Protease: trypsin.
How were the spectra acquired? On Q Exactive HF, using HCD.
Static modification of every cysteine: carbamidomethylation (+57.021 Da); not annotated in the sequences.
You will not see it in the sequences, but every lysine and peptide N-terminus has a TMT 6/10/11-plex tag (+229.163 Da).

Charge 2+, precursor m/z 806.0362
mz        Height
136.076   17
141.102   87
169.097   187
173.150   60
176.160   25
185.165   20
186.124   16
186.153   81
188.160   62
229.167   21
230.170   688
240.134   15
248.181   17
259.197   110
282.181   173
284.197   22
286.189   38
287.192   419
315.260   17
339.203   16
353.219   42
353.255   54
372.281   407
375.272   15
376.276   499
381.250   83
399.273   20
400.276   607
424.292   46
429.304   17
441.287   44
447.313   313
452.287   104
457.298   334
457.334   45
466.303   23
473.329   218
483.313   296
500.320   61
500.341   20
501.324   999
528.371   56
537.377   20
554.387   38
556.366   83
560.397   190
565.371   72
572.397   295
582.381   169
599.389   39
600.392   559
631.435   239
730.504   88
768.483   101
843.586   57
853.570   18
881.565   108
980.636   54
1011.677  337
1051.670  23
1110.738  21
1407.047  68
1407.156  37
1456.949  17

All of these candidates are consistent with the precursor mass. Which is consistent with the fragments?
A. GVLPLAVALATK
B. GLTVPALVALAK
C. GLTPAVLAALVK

GLTVPALVALAK, candidate B. Match counts for b and y ions: 2 for A, 16 for B and 9 for C.

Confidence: high
Assigned peaks:
| m/z | ion |
|---|---|
| 501.324 | b3 |
| 230.170 | cleaved tag |
| 400.276 | b2 |
| 600.392 | b4 |
| 376.276 | y1 |
| 287.192 | b1 |
| 372.281 | a2 |
| 1011.677 | y8 |
| 447.313 | y2 |
| 483.313 | b3-18 |
| 572.397 | a4 |
| 631.435 | y4 |
| 473.329 | a3 |
| 560.397 | y3 |
| 169.097 | internal PA |
| 282.181 | internal PAL |
| 582.381 | b4-18 |
| 259.197 | a1 |
| 881.565 | b7 |
| 452.287 | internal PALVA |
| 768.483 | b6 |
| 730.504 | y5 |
| 141.102 | internal PA-28 |
| 381.250 | internal VPAL |
| 565.371 | internal PALVAL |
| 843.586 | y6 |
| 980.636 | b8 |
| 1051.670 | b9 |
| 284.197 | internal ALV |
| 1110.738 | y9 |
| 853.570 | a7 |
| 429.304 | y2-18 |